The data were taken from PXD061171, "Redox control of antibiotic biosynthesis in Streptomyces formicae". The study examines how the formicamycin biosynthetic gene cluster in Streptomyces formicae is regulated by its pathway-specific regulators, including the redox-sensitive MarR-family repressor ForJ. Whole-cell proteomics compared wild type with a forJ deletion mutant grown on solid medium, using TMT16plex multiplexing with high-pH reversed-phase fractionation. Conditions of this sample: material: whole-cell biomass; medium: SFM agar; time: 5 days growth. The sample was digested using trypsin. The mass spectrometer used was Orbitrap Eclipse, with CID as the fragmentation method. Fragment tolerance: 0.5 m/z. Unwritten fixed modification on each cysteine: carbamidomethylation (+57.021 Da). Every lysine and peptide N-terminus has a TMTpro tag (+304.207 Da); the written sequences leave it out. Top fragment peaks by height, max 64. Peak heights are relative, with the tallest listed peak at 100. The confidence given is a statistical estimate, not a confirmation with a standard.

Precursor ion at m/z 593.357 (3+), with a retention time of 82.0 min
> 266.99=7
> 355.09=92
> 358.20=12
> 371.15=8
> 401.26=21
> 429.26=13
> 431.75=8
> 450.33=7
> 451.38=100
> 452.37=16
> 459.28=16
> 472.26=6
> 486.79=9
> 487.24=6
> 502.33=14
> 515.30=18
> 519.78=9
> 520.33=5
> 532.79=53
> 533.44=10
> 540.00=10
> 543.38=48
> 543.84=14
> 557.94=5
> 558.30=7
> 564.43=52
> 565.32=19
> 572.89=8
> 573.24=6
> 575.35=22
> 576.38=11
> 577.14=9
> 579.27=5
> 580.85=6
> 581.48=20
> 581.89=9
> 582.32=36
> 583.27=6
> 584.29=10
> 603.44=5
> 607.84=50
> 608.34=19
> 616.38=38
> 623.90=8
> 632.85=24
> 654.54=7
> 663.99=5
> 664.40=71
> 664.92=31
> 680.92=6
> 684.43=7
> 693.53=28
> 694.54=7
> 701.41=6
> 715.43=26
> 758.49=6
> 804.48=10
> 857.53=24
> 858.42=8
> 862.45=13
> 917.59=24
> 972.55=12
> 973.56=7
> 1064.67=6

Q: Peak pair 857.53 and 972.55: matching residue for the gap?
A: Measured gap 115.02 versus residue mass 115.03: a match to aspartate (D).

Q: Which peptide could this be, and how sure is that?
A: DLPAGVDIEIK - 0.99

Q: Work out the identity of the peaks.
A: 429.26 (b6 2+); 451.38 (y1); 452.37 (y1 isotope); 486.79 (b7 2+); 515.30 (b2-H2O); 533.44 (b2); 543.38 (b8 2+); 564.43 (y2); 565.32 (y2 isotope); 607.84 (b9 2+); 664.40 (b10 2+); 693.53 (y3); 694.54 (y3 isotope); 701.41 (b4); 758.49 (b5); 857.53 (b6); 858.42 (b6 isotope); 972.55 (b7); 973.56 (b7 isotope)

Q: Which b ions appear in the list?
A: b2, b4, b5, b6, b7, b8, b9 and b10.

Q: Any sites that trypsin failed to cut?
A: None were missed.

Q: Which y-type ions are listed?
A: y1, y2 and y3.

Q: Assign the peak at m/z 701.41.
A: What appears at m/z 701.41 is b4, namely the first 4 residues (DLPA), charge 1+.